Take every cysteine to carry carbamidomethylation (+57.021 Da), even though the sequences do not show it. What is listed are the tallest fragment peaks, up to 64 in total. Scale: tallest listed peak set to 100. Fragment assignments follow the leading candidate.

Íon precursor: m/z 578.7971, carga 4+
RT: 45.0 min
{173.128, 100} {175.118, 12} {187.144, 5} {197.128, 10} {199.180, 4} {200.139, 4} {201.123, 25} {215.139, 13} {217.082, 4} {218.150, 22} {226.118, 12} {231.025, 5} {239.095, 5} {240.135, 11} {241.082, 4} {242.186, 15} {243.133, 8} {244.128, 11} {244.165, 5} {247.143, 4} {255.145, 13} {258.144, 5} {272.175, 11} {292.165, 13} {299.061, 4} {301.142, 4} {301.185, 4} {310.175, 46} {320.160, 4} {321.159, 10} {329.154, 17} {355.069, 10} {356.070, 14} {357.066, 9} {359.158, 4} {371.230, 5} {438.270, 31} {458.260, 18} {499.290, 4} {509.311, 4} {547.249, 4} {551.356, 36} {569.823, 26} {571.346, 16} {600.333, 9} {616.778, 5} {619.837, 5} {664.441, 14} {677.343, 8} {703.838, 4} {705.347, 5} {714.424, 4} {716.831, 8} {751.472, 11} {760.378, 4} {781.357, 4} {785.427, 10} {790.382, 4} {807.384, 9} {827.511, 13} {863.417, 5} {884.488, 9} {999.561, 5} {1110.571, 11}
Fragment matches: y2+ (310.175), y3+ (438.270), y4+ (551.356), y5+ (664.441), y6+ (751.472), y9+ (1110.571), y10++ (619.837), y11++ (677.343), y13++ (807.384), b2+ (201.123), b4+ (458.260), b5+ (571.346), b12++ (716.831), b13++ (781.357), y2-H2O+ (292.165), a2+ (173.128), int. EL-CO (215.139), int. ES (217.082), int. KE-H2O (240.135), int. LK (242.186), int. EL (243.133), int. DK (244.128), int. KE (258.144), int. DKD (359.158), int. LKE (371.230), int. KELQ (499.290)
Plausible peptides:
1. SLKELQEMDKDDESLIKYK - almost certain
Theoretical neutral mass: 2311.1617 Da; Mass error: -1.1 ppm; Share of listed intensity explained: 59%; Backbone bonds with an ion: 13 of 18; From protein: Rho GDP-dissociation inhibitor 2 (ARHGDIB, P52566); Protein's organism: Homo sapiens; Order taken from the database: S1-L2, K3-E4, E7-M8, Y18-K19

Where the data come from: The sample under study is from Homo sapiens. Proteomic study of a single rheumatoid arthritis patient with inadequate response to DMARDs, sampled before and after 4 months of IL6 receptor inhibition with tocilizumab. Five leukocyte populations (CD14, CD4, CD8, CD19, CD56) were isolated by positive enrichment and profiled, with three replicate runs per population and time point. The sample: clinical group: rheumatoid arthritis; material: CD19+ B cells; method: LC-MS/MS Q Exactive. Digestion of the proteins employed trypsin. Tandem mass spectra were obtained by HCD.